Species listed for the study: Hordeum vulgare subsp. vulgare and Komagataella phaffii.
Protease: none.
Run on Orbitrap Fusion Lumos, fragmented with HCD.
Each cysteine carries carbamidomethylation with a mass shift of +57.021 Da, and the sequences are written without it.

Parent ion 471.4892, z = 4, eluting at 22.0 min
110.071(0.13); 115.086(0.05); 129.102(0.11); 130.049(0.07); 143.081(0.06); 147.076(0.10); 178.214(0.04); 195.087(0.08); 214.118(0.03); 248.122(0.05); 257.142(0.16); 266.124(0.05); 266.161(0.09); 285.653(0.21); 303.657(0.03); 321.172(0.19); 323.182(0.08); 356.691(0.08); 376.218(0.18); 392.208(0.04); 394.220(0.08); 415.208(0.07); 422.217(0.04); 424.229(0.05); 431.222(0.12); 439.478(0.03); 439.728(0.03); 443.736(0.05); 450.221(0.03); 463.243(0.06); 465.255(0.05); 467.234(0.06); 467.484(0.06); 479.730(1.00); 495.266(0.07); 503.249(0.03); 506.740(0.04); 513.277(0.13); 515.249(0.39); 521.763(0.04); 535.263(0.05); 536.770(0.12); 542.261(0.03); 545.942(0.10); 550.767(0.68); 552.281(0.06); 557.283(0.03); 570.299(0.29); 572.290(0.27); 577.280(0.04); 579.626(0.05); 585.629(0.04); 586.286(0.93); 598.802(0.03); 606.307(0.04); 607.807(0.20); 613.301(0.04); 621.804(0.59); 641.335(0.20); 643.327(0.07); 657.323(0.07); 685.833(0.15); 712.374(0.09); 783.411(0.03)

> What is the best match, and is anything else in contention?
1. EARQRMADAAAAAGHKTQ, high

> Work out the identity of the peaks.
110.07 immonium H; 115.09 internal AA-CO; 130.05 y1-NH3; 143.08 internal AA; 147.08 y1; 195.09 internal GH; 214.12 internal AAA; 248.12 y2; 257.14 y4²⁺; 266.12 internal AGH; 266.16 internal HK; 285.65 y5²⁺; 323.18 internal GHK; 356.69 y7²⁺; 376.22 y3; 392.21 y8²⁺; 394.22 internal AGHK; 422.22 b7²⁺; 424.23 internal GHKT; 463.24 y10²⁺; 467.23 prec-NH3⁴⁺; 467.48 prec-NH3⁴⁺ isotope; 479.73 b8²⁺; 495.27 y4-H2O; 503.25 b15³⁺; 506.74 b9-NH3²⁺; 513.28 y4; 515.25 b9²⁺; 545.94 b16³⁺; 550.77 b10²⁺; 570.30 y5; 577.28 b11-H2O²⁺; 579.63 b17³⁺; 586.29 b11²⁺; 621.80 b12²⁺; 657.32 b13²⁺; 685.83 b14²⁺; 712.37 y7; 783.41 y8

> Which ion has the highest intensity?
Peak m/z 479.730 -> b8²⁺: the first 8 residues (EARQRMAD), charge 2+.

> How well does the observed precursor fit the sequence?
Calculated m/z: 471.4880; error: +2.6 ppm.

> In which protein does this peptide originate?
Oleosin (LOC123447301, A0A8I6XLI2, Hordeum vulgare), residues 199 to 216 (not unique: other genes encoding it, 1).